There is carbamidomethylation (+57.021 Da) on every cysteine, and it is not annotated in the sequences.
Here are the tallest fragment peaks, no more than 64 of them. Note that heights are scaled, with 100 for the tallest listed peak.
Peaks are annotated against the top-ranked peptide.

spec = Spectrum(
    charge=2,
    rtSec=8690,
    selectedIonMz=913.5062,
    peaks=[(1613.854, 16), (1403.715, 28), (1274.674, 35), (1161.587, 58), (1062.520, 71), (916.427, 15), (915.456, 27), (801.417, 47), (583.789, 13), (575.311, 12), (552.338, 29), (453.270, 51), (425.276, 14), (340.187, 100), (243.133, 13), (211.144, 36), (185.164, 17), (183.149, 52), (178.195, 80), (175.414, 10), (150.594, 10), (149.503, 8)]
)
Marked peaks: 183.149 int PL-CO | 185.164 a2 | 211.144 int PL | 243.133 int LE | 340.187 int PLE | 453.270 int PLEI | 552.338 b5 | 575.311 y4 | 801.417 y6 | 915.456 y7 | 1062.520 y8 | 1161.587 y9 | 1274.674 y10 | 1403.715 y11 | 1613.854 y13
Proposed sequence: LVPLEIVFNPEEWIK
Chance of being right: 99%
Modified residues: none
Chemical formula: C89H136N18O23
Theoretical neutral mass: 1825.0026 Da
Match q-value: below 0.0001
Source protein: Protein O-mannosyl-transferase TMEM260 (TMEM260, Q9NX78)
Position in protein: 547-561
Observed mass: 1824.998 Da
Order not fixed by the main ion series: L1-V2, P3-L4, P10-E11, E12-K15

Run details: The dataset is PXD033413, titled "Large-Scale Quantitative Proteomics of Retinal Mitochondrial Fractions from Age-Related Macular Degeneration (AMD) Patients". The biological source of the sample is Homo sapiens. Sample details: material: retinal pigment epithelium, organelle-enriched fraction; clinical group: no AMD (Minnesota Grading System stage 1). The proteins had been digested by trypsin. MS instrument: Orbitrap Fusion Lumos.